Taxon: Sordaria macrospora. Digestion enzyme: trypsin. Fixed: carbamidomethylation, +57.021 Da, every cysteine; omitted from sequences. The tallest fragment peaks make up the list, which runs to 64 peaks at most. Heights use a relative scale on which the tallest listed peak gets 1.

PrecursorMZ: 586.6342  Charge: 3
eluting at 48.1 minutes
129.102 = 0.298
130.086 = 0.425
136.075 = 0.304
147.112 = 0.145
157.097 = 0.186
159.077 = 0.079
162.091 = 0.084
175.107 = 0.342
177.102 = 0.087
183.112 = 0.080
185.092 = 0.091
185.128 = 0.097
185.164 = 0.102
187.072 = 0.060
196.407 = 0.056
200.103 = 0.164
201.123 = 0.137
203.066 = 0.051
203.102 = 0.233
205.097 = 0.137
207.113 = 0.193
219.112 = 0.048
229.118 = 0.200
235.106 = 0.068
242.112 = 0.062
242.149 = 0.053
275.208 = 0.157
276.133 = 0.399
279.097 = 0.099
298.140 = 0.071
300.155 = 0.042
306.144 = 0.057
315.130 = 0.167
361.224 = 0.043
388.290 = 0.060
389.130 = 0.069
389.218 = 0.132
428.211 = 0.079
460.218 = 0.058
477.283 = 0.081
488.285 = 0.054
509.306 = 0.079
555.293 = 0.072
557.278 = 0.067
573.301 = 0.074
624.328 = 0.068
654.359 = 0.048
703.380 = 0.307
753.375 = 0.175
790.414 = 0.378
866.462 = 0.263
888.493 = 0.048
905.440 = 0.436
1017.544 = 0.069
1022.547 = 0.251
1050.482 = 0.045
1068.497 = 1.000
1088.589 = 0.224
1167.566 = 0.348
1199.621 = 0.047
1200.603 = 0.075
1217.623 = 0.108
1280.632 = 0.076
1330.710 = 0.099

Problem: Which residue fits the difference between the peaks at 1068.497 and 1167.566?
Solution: The distance between the peaks is 99.069, which fits the residue mass of valine (V), 99.068.

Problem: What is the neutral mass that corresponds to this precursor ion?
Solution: Take the m/z, subtract 1.00728, multiply what remains by 3, and you get 1756.881 Da.

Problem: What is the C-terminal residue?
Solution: Lysine, symbol K.

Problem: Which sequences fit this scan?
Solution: TTGFALVYDSPEAMKK
Estimated confidence: 90%
Not ruled out: none close

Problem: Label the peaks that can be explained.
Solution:
- y(1), 147.112
- y(2), 275.208
- y(4), 477.283
- y(6), 703.380
- y(7), 790.414
- y(8), 905.440
- y(9), 1068.497
- y(10), 1167.566
- y(11), 1280.632
- b(2), 203.102
- y(1)-H2O, 129.102
- y(1)-NH3, 130.086
- y(3)-NH3, 389.218
- y(9)-H2O, 1050.482
- b(2)-H2O, 185.092
- b(3)-H2O, 242.112
- b(5)-H2O, 460.218
- b(6)-H2O, 573.301
- a(2), 175.107
- internal-TG, 159.077
- internal-GF-CO, 177.102
- internal-AL, 185.128
- internal-DS, 203.066
- internal-GF, 205.097
- internal-FA, 219.112
- internal-GFA, 276.133
- internal-YD, 279.097
- internal-PEA, 298.140
- internal-TGF, 306.144
- internal-PEAMK, 557.278
- Y immonium, 136.075
Apparently also in the isolation window: IDAQIQAEEEEILKK (3+), giving b(2) 229.118, b(3) 300.155, y(3) 388.290, b(4) 428.211, y(8) 1017.544